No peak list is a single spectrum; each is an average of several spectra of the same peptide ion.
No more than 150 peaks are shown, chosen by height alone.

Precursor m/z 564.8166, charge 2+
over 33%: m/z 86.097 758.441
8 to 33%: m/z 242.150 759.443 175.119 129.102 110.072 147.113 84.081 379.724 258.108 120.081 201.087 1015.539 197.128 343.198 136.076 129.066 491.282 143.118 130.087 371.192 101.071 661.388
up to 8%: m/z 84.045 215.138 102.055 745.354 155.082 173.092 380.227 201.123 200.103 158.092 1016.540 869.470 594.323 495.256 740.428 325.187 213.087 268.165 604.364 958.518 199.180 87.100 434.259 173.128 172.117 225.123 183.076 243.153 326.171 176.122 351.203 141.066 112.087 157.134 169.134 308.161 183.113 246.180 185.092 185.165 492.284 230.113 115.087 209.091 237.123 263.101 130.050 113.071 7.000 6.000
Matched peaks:
147.11: y1
246.18: y2
434.26: y4
491.28: y5
604.36: y6
661.39: y7
758.44: y8
379.72: y8^2
958.52: y10
1015.54: y11
242.15: b3
371.19: b4
129.10: y1-18
130.09: y1-17
740.43: y8-18
869.47: y9-18
143.12: a2
343.20: a4
101.07: int(GA-28)
129.07: int(GA)
155.08: int(PG)
173.09: int(AE-28)
173.13: int(TV-28)
183.08: int(AE-18)
183.11: int(TV-18)
201.09: int(AE)
201.12: int(TV)
258.11: int(GAE)
268.17: int(PGL)
325.19: int(PGLG)
84.05: immonium E-18
84.08: immonium K-17
86.10: immonium L/I
102.06: immonium E
87.10: immonium L/I isotope
243.15: b3 isotope
380.23: y8^2 isotope
492.28: y5 isotope
759.44: y8 isotope
1016.54: y11 isotope
Interpretation: IGAEPGLGSTVK (confident)
Mods: none | Theoretical neutral mass: 1127.6186 Da | Matched intensity: 75% | Backbone bonds with an ion: 10 of 11 | From protein: L-threonate dehydrogenase (ltnD, Q46888) | Protein positions: 167-178 | Order taken from the database: S9-T10

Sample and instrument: Sample organism: Escherichia coli. Fragment ions were generated by HCD.